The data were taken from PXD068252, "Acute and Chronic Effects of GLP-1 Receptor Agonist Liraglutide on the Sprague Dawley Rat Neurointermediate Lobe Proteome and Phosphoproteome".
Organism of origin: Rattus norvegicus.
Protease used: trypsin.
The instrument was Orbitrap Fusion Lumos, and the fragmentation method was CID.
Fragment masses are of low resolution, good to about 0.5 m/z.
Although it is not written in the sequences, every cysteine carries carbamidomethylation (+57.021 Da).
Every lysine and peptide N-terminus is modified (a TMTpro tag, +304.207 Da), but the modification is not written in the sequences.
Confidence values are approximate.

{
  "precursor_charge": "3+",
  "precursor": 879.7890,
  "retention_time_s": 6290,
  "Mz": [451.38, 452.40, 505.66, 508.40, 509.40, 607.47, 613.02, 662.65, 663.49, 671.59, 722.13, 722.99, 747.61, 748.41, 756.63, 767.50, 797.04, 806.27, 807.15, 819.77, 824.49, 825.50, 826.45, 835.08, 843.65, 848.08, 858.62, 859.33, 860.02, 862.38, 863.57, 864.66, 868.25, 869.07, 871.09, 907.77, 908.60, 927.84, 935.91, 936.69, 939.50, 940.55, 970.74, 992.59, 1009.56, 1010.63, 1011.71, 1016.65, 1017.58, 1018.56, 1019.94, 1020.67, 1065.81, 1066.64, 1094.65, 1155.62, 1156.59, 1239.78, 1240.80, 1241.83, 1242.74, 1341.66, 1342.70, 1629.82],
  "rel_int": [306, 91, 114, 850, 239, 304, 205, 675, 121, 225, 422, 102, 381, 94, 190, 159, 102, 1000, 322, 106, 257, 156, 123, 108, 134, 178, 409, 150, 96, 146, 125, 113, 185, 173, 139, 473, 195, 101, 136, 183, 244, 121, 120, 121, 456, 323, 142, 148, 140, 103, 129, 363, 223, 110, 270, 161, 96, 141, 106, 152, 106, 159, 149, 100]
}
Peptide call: FDQMLSESVTSVQGGCVGK (0.99)
Formula: C100[13C]14H187N25[15N]4O37S2
Theoretical neutral mass: 2636.3435 Da
Cleavages seen: 10 of 18
Observed mass: 2636.345 Da
Labelled peaks: y1 (451.38) | y2 (508.40) | y3 (607.47) | y4 (767.50) | y5 (824.49) | y7 (1009.56) | b5 (939.50) | b7 (1155.62) | b9 (1341.66) | b9 2+ (671.59) | b10 2+ (722.13) | b14 2+ (907.77) | b15 2+ (935.91) | b17 2+ (1065.81) | y7-NH3 (992.59) | b9-H2O 2+ (662.65) | b11-H2O 2+ (756.63) | y13 2+ or b12-H2O 2+ (806.27) | y2 13C (509.40) | y5 13C (825.50) | b5 13C (940.55) | y7 13C (1010.63) | b7 13C (1156.59) | b9 13C (1342.70)